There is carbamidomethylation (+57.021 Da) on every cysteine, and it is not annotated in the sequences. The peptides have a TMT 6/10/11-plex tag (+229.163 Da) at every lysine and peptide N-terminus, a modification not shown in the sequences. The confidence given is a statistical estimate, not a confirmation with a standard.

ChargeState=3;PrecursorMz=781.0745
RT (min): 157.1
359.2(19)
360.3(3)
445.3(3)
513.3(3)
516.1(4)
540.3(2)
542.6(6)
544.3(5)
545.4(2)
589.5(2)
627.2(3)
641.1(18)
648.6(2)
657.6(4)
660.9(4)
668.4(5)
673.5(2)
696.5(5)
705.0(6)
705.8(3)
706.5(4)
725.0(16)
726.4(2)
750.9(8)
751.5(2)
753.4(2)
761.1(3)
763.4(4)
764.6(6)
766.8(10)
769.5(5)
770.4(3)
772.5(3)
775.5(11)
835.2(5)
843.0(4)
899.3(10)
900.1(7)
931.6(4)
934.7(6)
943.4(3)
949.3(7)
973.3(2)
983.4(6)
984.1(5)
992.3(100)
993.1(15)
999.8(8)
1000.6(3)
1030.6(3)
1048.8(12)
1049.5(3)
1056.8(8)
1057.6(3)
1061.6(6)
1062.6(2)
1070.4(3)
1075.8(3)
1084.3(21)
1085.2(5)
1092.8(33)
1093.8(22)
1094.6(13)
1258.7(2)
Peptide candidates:
1. NTVLCNVVEQFLQADLAR and a sodium ion in place of a proton (+21.982 Da), position not fixed by the fragments, 90%
Protein match: E3 ubiquitin/ISG15 ligase TRIM25 (TRIM25, Q14258)
Location: 66-83
Protein's organism: Homo sapiens
Fragment assignments:
359.2(19) [y3]
360.3(3) [y3 iso1]
445.3(3) [b2]
513.3(3) [?]
516.1(4) [?]
540.3(2) [?]
542.6(6) [?]
544.3(5) [b3]
545.4(2) [?]
589.5(2) [?]
627.2(3) [?]
641.1(18) [b9++]
648.6(2) [?]
657.6(4) [b4]
660.9(4) [?]
668.4(5) [?]
673.5(2) [y6]
696.5(5) [?]
705.0(6) [b10++]
705.8(3) [?]
706.5(4) [?]
725.0(16) [?]
726.4(2) [?]
750.9(8) [?]
751.5(2) [?]
753.4(2) [?]
761.1(3) [?]
763.4(4) [?]
764.6(6) [?]
766.8(10) [?]
769.5(5) [?]
770.4(3) [?]
772.5(3) [?]
775.5(11) [precursor-H2O+++]
835.2(5) [?]
843.0(4) [y14++]
899.3(10) [b13++ or y15++]
900.1(7) [?]
931.6(4) [b6]
934.7(6) [?]
943.4(3) [?]
949.3(7) [?]
973.3(2) [?]
983.4(6) [?]
984.1(5) [?]
992.3(100) [b15++]
993.1(15) [?]
999.8(8) [y17++]
1000.6(3) [?]
1030.6(3) [b7]
1048.8(12) [b16++]
1049.5(3) [?]
1056.8(8) [?]
1057.6(3) [?]
1061.6(6) [y9]
1062.6(2) [y9 iso1]
1070.4(3) [?]
1075.8(3) [?]
1084.3(21) [b17++]
1085.2(5) [?]
1092.8(33) [?]
1093.8(22) [?]
1094.6(13) [?]
1258.7(2) [?]

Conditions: The sample material stems from Homo sapiens. Proteolysis: trypsin. Run on Orbitrap Fusion Lumos, fragmented with CID. Fragments were measured at unit resolution, so match them within 0.5 m/z.